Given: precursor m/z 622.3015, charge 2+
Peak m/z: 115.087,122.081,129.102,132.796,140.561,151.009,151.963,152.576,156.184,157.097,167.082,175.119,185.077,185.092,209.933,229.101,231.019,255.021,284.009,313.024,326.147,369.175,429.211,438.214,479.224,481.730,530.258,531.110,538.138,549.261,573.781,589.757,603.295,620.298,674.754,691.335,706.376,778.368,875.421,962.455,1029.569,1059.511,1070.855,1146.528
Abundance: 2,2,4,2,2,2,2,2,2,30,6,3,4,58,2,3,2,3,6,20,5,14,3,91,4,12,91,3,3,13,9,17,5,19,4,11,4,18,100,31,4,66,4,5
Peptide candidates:
- PSPSPSAASASER	99%
Mods: none; Precursor mass error: +3.5 ppm; Cleavages seen: 9 of 12; Taxon: Homo sapiens; Measured neutral mass: 1242.588 Da; Order taken from the database: S9-E12
Marked peaks:
y1 175.119
y5 549.261
y6 620.298
y7 691.335
y8 778.368
y9 875.421
y9 2+ 438.214
y10 962.455
y10 2+ 481.730
y11 1059.511
y11 2+ 530.258
y12 1146.528
b2 185.092
b4 369.175
y9-H2O 2+ 429.211
b2-H2O 167.082
a2 157.097

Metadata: The sample was sourced from Homo sapiens. The peptide ions were fragmented by HCD.